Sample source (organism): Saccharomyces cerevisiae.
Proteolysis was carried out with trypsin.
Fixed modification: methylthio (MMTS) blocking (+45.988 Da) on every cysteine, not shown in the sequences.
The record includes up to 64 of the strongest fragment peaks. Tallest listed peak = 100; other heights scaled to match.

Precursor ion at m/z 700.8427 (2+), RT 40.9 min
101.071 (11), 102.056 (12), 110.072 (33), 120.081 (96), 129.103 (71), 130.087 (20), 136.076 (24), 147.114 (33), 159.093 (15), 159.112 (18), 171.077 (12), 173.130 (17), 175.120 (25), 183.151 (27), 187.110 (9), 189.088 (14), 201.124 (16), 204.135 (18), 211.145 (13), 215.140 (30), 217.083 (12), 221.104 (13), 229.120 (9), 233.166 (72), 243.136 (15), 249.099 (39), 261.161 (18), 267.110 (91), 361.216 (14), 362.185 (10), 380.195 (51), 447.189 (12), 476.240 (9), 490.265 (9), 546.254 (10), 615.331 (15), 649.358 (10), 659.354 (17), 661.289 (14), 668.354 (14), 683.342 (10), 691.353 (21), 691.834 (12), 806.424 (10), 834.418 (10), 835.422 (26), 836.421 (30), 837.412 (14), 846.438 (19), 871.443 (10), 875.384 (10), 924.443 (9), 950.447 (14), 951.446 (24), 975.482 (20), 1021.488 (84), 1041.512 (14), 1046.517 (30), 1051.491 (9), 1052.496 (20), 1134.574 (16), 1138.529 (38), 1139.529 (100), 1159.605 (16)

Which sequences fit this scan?
EHLPSFDVDVDK
P(correct): 0.90

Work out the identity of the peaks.
y1 147.114; y4 476.240; y7 837.412; y8 924.443; y9 1021.488; y10 1134.574; b2 267.110; b3 380.195; y1-H2O 129.103; y1-NH3 130.087; b2-H2O 249.099; b3-H2O 362.185; a1 102.056; p-H2O^2+ 691.834; internal-LP-CO 183.151; internal-LP 211.145; internal-PSFD 447.189; internal-PSFDVD 661.289; H immonium 110.072; F immonium 120.081
Looks chimeric with: EILAENEIEVSR/2 at m/z 701.36, with y1 175.120; b2 243.136; y4 490.265; y7 846.438; y8 975.482; b9 1041.512; y9 1046.517; y10 1159.605